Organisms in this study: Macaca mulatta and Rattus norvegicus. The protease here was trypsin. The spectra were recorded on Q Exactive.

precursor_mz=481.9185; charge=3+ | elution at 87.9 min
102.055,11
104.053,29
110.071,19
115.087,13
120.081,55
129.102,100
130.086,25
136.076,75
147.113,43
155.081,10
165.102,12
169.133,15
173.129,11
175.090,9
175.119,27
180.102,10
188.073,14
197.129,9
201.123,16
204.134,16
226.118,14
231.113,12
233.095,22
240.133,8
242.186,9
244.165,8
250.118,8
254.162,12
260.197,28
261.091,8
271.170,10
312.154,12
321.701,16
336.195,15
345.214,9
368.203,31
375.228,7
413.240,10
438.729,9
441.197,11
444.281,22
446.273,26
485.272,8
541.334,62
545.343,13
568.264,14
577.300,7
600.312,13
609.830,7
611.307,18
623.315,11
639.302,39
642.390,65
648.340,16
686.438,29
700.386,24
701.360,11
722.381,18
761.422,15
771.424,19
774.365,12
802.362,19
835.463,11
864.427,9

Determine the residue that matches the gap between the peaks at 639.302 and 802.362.
Delta = 163.060; match: tyrosine (Y) (residue mass 163.063).

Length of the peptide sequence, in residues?
13 residues.

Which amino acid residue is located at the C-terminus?
Lysine, symbol K.

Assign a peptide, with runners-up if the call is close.
RPNPCAYTPPSLK (confidence 99%)

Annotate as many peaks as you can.
- y1, 147.113
- y2, 260.197
- y4, 444.281
- y5, 541.334
- y5++, 271.170
- b2, 254.162
- b3, 368.203
- b5, 568.264
- b6, 639.302
- b7, 802.362
- y1-H2O, 129.102
- y1-NH3, 130.086
- y2-H2O, 242.186
- a6, 611.307
- imm. Y, 136.076

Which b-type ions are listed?
b2, b3, b5, b6 and b7.

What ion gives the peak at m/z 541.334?
The ion at m/z 541.334 is y5, corresponding to the last 5 residues (PPSLK), charge 1+.